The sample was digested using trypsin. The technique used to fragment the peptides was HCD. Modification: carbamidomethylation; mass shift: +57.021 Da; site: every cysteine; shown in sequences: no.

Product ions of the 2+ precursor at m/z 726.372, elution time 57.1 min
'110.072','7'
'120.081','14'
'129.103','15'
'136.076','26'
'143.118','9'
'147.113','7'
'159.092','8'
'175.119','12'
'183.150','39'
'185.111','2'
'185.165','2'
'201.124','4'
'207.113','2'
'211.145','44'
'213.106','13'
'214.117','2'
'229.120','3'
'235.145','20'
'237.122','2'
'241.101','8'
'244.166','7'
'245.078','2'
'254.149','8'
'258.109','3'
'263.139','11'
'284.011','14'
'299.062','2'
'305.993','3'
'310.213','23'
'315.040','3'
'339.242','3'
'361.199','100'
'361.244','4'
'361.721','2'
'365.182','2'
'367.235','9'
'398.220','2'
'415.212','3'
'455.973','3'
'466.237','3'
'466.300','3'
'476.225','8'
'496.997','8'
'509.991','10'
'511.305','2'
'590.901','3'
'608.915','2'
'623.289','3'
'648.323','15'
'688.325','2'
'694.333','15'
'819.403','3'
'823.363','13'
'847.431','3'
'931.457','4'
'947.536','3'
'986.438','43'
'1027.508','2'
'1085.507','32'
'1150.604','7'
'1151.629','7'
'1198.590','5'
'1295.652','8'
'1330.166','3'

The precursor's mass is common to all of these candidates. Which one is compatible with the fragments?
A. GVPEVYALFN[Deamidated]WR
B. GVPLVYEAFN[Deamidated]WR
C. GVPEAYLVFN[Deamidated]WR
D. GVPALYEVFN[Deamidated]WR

It is B, GVPLVYEAFN[Deamidated]WR.

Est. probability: 0.99
Fragment assignments: y2 361.199; PL internal 211.145; y7 986.438; PL-CO internal 183.150; y8 1085.507; Y immonium 136.076; VPL internal 310.213; VY-CO internal 235.145; y10 2+ 648.323; y5 694.333; a2 129.103; F immonium 120.081; y6 823.363; y1 175.119; VY internal 263.139; b4 367.235; b3 254.149; y10 1295.652; W immonium 159.092; y3 476.225; y9 1198.590; y4 623.289; b5 466.300; a4 339.242